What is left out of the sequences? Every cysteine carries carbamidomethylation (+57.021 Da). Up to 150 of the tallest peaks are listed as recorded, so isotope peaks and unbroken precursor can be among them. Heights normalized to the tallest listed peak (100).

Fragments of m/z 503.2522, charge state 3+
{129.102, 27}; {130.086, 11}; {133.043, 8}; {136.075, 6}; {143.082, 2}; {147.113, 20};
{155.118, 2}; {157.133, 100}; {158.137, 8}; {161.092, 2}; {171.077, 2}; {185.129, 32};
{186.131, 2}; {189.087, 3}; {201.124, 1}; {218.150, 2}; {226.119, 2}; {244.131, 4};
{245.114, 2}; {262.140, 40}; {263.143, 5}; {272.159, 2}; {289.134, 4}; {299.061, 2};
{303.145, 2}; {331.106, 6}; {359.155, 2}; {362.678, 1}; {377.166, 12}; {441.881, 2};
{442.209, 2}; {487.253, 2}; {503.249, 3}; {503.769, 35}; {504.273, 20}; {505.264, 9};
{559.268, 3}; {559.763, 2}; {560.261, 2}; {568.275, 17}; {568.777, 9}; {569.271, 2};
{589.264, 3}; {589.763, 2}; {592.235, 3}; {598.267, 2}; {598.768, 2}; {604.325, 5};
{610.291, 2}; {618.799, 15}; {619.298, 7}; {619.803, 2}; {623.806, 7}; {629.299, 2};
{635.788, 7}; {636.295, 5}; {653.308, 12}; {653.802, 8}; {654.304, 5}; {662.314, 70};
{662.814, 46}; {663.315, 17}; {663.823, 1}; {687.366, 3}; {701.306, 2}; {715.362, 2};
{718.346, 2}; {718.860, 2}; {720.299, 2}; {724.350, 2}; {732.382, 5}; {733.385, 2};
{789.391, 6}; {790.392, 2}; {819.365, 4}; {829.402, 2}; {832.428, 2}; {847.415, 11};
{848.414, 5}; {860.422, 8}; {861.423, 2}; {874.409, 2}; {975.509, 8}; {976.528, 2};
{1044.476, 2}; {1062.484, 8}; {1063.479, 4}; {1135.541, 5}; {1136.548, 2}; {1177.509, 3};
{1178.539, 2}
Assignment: ALSTCKDQVKDDK
Probability correct: 99%
Modifications: only the fixed ones
Elemental formula: C61H106N18O24S
Monoisotopic mass: 1506.7348 Da
Precursor error: -0.0 ppm
Share of listed intensity explained: 75%
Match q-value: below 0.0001
Observed mass: 1506.735 Da
Order not shown by the fragments: none
Ions assigned: 129.102 (y1-H2O+), 130.086 (y1-NH3+), 133.043 (imm(C(cam))), 147.113 (y1+), 157.133 (a2+), 158.137 (a2+ isotope), 185.129 (b2+), 186.131 (b2+ isotope), 189.087 (y3++), 201.124 (internal-LS), 244.131 (y2-H2O+), 245.114 (y2-NH3+), 262.140 (y2+), 263.143 (y2+ isotope), 272.159 (b3+), 289.134 (internal-CK), 359.155 (y3-H2O+), 377.166 (y3+), 441.881 (y11+++), 487.253 (y4-H2O+), 503.249 (p+++), 505.264 (y4+), 559.268 (y9-H2O++), 559.763 (y9-NH3++), 560.261 (y9-NH3++ isotope), 568.275 (y9++), 568.777 (y9++ isotope), 604.325 (y5+), 618.799 (y10++), 619.298 (y10++ isotope), 619.803 (y10++ 2nd isotope), 623.806 (b11++), 653.308 (y11-H2O++), 662.314 (y11++), 662.814 (y11++ isotope), 663.315 (y11++ 2nd isotope), 715.362 (y6-NH3+), 718.860 (y12++), 732.382 (y6+), 733.385 (y6+ isotope), 829.402 (y7-H2O+), 847.415 (y7+), 848.414 (y7+ isotope), 975.509 (y8+), 1135.541 (y9+), 1136.548 (y9+ isotope)

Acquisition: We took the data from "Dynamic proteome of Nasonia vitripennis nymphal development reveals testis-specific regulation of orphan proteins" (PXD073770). The sample under study is from Nasonia vitripennis. Proteins were cut into peptides with trypsin. Instrument = Q Exactive HF.